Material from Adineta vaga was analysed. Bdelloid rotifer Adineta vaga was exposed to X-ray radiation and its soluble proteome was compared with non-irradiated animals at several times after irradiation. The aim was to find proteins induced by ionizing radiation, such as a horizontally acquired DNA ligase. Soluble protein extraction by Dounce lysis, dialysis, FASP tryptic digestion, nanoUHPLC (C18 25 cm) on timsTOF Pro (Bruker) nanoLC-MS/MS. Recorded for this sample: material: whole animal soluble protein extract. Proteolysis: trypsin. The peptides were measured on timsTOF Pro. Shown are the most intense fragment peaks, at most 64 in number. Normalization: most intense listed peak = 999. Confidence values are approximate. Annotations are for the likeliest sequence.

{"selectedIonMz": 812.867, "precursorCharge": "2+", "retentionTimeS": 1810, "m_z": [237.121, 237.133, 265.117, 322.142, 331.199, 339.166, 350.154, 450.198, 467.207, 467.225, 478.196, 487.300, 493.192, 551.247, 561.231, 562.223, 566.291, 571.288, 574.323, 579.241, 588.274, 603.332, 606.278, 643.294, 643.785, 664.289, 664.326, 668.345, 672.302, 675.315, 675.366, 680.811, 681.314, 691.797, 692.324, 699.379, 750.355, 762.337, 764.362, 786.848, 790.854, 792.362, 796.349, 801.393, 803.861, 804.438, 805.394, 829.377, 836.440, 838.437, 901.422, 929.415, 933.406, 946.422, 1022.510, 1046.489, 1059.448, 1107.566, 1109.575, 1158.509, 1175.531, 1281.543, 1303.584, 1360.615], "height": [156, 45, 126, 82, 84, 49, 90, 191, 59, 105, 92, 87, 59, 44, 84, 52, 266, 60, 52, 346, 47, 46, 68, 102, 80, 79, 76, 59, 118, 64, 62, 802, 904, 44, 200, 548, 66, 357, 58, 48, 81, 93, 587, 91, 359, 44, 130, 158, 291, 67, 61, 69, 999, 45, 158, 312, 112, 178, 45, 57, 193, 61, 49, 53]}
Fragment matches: no ion series assigned
Best candidate: none found
Measured neutral mass: 1623.719 Da